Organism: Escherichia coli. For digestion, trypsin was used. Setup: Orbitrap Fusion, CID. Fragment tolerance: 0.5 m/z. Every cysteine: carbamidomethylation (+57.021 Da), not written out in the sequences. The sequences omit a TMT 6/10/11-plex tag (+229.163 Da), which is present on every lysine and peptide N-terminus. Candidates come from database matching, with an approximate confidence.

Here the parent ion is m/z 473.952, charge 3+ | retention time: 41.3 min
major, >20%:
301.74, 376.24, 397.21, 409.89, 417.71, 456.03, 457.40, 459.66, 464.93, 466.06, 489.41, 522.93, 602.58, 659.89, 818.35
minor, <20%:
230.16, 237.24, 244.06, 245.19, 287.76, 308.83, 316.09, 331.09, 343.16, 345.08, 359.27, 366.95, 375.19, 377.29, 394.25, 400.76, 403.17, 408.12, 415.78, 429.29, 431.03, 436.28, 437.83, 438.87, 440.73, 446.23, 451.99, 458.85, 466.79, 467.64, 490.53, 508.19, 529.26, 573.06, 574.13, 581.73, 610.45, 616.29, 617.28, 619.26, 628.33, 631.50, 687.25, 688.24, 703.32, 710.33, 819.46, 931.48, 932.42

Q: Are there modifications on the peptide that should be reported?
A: Modifications to report: none.

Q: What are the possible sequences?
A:
  DNDIMLIK - 99%

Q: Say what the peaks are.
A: b6-18^2 457.40 | b7^2 522.93 | y1 376.24 | y2 489.41 | b5^2 409.89 | b5 818.35 | y3^2 301.74 | y3 602.58 | y1 iso1 377.29 | b5 iso1 819.46 | b4 687.25 | b5-18^2 400.76 | b6 931.48 | y2 iso1 490.53 | y2^2 245.19 | y1-17 359.27 | b4 iso1 688.24 | b1 345.08 | b6 iso1 932.42

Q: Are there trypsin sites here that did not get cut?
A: It has none.